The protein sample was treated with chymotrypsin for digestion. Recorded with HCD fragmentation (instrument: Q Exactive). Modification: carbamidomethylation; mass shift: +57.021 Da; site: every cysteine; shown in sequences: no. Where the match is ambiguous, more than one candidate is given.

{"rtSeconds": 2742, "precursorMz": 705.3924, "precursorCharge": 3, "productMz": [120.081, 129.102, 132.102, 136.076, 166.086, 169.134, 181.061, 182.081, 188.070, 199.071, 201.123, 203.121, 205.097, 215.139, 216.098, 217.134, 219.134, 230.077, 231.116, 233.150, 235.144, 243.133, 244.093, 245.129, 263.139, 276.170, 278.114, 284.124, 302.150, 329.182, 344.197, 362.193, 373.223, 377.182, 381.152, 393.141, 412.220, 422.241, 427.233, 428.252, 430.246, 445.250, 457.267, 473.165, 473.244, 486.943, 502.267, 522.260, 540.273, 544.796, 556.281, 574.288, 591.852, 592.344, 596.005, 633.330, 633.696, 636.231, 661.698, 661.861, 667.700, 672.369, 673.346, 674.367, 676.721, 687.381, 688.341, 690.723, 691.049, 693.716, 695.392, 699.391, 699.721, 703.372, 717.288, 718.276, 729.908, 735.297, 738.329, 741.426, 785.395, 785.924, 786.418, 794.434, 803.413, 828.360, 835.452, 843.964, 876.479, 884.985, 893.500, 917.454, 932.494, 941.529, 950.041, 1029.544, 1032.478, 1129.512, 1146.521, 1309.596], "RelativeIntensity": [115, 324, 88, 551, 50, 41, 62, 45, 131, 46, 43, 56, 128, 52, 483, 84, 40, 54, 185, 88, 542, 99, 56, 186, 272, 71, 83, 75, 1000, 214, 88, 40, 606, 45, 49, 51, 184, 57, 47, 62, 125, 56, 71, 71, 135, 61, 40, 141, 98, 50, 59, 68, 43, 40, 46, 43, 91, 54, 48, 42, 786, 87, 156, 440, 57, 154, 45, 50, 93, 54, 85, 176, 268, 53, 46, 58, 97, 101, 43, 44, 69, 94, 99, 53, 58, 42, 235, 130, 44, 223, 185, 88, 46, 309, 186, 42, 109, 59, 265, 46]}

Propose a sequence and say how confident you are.
SQLVVETIRRLGERNGSSL, probability 0.99

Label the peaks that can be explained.
- y(1)+, 132.102
- y(2)+, 219.134
- y(6)+, 633.330
- y(10)++, 544.796
- y(13)++, 729.908
- y(14)++, 794.434
- y(15)++, 843.964
- y(16)++, 893.500
- y(16)+++, 596.005
- y(17)++, 950.041
- y(17)+++, 633.696
- b(2)+, 216.098
- b(3)+, 329.182
- b(4)+, 428.252
- b(10)++, 591.852
- b(13)++, 741.426
- y(2)-H2O+, 201.123
- y(14)-NH3++, 785.924
- y(15)-NH3++, 835.452
- y(16)-NH3++, 884.985
- y(17)-NH3++, 941.529
- b(2)-NH3+, 199.071
- prec-H2O+++, 699.391
- prec-NH3+++, 699.721